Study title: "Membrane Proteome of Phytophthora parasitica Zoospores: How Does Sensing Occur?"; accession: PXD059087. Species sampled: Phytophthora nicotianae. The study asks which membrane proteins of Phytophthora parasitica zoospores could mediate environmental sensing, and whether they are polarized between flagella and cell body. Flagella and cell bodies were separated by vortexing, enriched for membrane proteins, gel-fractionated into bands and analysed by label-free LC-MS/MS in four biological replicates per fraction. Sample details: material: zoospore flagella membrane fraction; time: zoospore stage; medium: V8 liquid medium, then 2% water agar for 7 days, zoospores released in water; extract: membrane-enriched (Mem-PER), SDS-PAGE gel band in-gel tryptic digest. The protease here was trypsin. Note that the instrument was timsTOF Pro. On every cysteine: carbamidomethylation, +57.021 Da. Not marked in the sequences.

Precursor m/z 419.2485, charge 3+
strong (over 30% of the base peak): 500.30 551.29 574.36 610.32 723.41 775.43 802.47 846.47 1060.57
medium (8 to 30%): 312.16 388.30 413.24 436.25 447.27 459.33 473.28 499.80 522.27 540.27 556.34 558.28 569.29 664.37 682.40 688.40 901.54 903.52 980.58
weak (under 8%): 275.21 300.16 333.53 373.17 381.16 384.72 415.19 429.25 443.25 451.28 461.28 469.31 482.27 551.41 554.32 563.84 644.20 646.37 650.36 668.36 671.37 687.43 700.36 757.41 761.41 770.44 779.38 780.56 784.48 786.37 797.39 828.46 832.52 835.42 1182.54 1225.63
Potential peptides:
* EKPVDLDAIKK	99%
Modified residues: none; Chemical formula: C56H98N14O18; Calculated monoisotopic mass: 1254.7184 Da; Precursor error: +4.2 ppm; Cleavages seen: 8 of 10; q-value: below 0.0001; Order not fixed by the main ion series: A8-I9
Annotated peaks:
mz,ion
275.21,y2
459.33,y4
574.36,y5
687.43,y6
802.47,y7
901.54,y8
451.28,y8^2
499.80,y9^2
563.84,y10^2
569.29,b5
556.34,y5-H2O
980.58,y9-H2O
436.25,b4-H2O
551.29,b5-H2O
664.37,b6-H2O
482.27,b9-H2O^2
413.24,precursor-H2O^3
300.16,internal LDA
312.16,internal PVD
415.19,internal DLDA
540.27,internal PVDLD